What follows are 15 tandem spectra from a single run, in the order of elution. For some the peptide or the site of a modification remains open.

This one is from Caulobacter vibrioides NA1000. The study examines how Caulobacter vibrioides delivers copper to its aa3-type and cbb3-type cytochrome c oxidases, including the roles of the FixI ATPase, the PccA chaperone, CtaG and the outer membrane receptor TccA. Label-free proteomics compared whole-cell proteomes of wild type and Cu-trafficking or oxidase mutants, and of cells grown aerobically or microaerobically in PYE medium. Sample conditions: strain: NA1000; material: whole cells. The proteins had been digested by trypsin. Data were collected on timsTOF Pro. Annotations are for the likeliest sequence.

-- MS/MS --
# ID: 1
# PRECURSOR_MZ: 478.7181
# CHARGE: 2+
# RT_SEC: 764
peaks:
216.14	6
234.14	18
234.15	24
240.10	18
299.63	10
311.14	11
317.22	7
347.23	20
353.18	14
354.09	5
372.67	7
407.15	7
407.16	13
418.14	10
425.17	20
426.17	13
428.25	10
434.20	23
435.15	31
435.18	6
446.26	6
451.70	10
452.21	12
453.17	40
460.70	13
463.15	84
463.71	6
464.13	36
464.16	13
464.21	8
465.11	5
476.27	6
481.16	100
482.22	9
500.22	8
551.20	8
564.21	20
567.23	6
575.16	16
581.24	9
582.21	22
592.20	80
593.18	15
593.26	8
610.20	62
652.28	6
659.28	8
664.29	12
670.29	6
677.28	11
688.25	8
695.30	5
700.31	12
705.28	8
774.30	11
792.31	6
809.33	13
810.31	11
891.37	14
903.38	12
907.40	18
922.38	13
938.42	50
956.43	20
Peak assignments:
453.17  b4
582.21  b5 +E
695.30  b6 +L
810.31  b7 +D
564.21  b5-H2O
677.28  b6-H2O
792.31  b7-H2O
956.43  precursor
Plausible peptides:
1) HEADELDK (low, 50%)

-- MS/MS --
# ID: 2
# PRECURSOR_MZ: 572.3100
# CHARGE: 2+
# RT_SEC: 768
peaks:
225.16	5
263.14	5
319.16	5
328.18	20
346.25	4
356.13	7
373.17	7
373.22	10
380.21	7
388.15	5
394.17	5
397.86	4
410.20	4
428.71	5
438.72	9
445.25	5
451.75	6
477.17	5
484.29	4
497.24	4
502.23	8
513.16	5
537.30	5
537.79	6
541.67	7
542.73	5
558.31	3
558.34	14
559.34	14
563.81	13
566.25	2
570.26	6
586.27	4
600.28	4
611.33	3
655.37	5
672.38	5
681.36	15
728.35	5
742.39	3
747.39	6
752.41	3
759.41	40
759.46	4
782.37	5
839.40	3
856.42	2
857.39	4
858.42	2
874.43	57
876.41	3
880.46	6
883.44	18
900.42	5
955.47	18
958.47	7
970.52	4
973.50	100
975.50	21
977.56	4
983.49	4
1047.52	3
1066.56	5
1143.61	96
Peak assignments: no assignments
Plausible peptides: no confident match

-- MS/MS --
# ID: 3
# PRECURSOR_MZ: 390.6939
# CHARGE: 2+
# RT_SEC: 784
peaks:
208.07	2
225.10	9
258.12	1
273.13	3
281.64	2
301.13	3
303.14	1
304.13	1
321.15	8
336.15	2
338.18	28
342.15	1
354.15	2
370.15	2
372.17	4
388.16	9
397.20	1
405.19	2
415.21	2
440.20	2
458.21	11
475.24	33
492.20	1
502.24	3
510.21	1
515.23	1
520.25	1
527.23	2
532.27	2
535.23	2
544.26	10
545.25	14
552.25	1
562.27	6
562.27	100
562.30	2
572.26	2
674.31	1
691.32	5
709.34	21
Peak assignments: no assignments
Plausible peptides: no confident match

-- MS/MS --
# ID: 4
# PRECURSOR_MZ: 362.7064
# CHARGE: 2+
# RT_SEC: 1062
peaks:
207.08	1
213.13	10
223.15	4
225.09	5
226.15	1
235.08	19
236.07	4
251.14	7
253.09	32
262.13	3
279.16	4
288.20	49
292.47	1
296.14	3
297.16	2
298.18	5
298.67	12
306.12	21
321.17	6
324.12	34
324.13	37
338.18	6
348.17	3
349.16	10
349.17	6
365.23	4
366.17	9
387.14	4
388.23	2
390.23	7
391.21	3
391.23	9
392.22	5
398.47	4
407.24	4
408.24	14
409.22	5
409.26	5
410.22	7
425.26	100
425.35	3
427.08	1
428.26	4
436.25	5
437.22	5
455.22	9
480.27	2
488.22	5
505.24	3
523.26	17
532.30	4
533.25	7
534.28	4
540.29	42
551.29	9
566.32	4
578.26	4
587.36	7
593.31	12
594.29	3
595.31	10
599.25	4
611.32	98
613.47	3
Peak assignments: no assignments
Plausible peptides: unassigned

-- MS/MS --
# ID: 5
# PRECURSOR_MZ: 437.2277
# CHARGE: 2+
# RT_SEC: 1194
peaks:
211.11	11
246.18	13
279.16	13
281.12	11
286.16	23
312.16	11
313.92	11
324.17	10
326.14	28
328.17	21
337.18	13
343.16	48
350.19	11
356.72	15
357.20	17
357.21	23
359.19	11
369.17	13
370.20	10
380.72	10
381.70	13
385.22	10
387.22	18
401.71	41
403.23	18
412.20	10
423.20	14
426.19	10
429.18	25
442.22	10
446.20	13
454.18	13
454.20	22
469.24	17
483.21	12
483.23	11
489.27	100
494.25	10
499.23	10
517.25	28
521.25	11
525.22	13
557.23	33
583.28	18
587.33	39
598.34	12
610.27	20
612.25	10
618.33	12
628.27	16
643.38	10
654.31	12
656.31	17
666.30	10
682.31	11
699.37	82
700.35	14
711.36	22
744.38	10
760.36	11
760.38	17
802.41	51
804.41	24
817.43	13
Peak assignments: no assignments
Plausible peptides: no peptide assigned

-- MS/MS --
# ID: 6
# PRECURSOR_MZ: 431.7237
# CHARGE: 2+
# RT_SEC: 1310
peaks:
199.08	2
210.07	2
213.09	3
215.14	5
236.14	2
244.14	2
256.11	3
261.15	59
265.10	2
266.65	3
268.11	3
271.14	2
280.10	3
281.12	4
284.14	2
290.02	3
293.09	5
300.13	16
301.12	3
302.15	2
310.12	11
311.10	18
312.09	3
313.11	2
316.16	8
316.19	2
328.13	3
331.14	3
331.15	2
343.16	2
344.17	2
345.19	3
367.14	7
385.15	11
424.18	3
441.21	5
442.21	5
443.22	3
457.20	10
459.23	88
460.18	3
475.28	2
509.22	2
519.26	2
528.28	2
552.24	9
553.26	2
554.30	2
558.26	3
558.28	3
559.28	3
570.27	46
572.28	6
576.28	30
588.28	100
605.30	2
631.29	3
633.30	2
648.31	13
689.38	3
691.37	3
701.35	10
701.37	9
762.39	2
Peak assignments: no assignments
Plausible peptides: unknown

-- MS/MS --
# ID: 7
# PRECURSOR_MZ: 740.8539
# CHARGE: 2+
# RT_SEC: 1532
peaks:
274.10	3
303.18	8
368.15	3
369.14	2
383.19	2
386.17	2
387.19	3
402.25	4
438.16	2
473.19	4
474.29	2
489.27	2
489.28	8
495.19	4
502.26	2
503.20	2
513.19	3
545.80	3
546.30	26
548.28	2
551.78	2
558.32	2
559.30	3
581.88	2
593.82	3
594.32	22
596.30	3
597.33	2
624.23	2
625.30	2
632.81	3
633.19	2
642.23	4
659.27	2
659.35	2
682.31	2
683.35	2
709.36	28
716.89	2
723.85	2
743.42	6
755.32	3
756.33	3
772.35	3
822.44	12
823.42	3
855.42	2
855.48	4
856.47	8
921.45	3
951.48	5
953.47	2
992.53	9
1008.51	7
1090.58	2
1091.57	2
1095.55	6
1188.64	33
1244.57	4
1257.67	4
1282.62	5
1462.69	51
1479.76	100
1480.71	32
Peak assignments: no assignments
Plausible peptides: unknown

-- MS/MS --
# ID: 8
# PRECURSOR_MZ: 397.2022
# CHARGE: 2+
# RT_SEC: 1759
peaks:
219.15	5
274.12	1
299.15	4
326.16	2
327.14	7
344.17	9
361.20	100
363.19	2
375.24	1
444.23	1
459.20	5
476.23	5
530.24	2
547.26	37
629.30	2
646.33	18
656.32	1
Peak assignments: no assignments
Plausible peptides: unidentified

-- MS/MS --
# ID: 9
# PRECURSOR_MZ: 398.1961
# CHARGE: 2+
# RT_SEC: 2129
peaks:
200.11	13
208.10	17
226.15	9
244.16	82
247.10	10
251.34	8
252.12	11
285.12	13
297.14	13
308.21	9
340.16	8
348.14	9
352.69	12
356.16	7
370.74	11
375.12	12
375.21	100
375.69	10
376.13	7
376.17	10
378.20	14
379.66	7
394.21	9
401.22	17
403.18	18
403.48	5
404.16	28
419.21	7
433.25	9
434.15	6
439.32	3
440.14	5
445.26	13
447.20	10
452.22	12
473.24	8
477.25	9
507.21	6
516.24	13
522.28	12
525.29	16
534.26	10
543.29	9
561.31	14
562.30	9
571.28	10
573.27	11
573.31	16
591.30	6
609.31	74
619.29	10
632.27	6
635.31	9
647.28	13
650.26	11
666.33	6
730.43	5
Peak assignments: no assignments
Plausible peptides: none found

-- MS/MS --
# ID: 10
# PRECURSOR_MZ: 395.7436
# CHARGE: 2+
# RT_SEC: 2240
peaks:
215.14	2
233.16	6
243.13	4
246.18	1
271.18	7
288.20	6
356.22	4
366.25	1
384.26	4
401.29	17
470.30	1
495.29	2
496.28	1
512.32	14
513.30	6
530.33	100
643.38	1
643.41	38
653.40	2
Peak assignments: no assignments
Plausible peptides: no reliable match

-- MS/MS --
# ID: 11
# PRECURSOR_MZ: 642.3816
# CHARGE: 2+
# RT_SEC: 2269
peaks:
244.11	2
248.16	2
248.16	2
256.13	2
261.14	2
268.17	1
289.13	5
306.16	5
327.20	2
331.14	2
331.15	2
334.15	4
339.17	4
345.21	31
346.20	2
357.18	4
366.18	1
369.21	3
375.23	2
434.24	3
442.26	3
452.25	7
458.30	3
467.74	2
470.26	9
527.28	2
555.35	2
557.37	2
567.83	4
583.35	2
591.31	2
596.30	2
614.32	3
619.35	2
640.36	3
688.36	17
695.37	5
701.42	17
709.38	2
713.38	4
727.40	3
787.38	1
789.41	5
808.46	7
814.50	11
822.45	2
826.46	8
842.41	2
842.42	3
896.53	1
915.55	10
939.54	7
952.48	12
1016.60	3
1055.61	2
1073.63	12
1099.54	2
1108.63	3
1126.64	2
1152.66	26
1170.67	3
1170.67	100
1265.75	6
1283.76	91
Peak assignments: no assignments
Plausible peptides: no peptide assigned
Seems to contain ions of: WFYTPTDSLR [z=2] - b2 334.15, y3 375.23, y5 591.31, y6 688.36, y7 789.41, y8 952.48, y9 1099.54

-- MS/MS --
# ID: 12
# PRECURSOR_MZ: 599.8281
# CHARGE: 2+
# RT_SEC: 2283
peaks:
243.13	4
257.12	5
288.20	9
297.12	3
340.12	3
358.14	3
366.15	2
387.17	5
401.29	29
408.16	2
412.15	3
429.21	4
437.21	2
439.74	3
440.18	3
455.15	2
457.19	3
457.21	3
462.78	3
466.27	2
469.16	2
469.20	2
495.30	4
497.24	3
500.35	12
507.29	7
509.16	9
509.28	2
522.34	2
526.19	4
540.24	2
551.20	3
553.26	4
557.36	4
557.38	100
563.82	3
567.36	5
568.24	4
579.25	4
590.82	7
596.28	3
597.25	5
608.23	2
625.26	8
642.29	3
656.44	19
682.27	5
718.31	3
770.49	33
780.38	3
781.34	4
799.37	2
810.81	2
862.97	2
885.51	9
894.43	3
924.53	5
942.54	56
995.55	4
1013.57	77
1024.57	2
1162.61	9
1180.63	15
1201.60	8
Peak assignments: no assignments
Plausible peptides: not identified

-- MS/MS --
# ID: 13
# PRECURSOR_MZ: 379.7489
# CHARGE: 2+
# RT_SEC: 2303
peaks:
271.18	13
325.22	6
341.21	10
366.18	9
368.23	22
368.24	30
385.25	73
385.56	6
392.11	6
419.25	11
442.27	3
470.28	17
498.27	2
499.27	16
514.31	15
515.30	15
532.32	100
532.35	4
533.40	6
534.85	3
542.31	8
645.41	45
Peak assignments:
532.32  y5
645.41  y6 +L
385.25  b4
514.31  y5-H2O
515.30  y5-NH3
Plausible peptides:
1) ILSAARK (low, 55%)

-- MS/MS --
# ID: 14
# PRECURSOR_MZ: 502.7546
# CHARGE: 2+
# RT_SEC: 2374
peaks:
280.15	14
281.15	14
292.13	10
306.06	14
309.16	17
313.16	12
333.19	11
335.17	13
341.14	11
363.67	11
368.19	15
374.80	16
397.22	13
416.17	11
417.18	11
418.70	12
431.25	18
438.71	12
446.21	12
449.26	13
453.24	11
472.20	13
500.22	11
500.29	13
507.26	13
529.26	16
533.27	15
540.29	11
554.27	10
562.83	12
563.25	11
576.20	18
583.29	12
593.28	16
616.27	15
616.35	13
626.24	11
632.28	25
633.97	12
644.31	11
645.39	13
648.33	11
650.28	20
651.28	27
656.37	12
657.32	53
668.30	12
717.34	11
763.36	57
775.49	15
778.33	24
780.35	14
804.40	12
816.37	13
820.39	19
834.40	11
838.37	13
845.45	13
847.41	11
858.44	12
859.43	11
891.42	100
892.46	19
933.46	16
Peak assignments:
648.33  y4
763.36  y5 +D
820.39  y6 +G
891.42  y7 +A
446.21  y7++
644.31  b6
Plausible peptides:
1) LAGDTWWR (medium, 75%)

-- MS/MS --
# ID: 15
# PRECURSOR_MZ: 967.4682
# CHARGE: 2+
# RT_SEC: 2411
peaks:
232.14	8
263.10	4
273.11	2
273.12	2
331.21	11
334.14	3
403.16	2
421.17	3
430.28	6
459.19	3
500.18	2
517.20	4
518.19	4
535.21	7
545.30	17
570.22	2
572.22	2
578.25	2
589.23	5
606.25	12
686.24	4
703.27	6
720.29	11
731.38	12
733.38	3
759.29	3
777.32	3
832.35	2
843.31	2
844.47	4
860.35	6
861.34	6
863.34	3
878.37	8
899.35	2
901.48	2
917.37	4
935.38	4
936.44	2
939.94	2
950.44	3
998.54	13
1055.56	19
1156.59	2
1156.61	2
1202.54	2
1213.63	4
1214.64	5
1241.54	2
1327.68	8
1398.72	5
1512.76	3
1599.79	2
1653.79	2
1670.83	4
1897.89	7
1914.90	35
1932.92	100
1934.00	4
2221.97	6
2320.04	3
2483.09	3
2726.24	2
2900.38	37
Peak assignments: no assignments
Plausible peptides: not identified
Seems to contain ions of: FDASNANGTGPGLWDVVGR [z=2] - y2 232.14, y3 331.21, b3 334.14, b4 421.17, y4 430.28, b5 535.21, y5 545.30, b6 606.25, b7 720.29, y6 731.38, b8 777.32, y7 844.47, b9 878.37, y8 901.48, b10 935.38, y9 998.54, y10 1055.56, y11 1156.61, b13 1202.54, y12 1213.63, y13 1327.68, y14 1398.72, y15 1512.76, y16 1599.79, y17 1670.83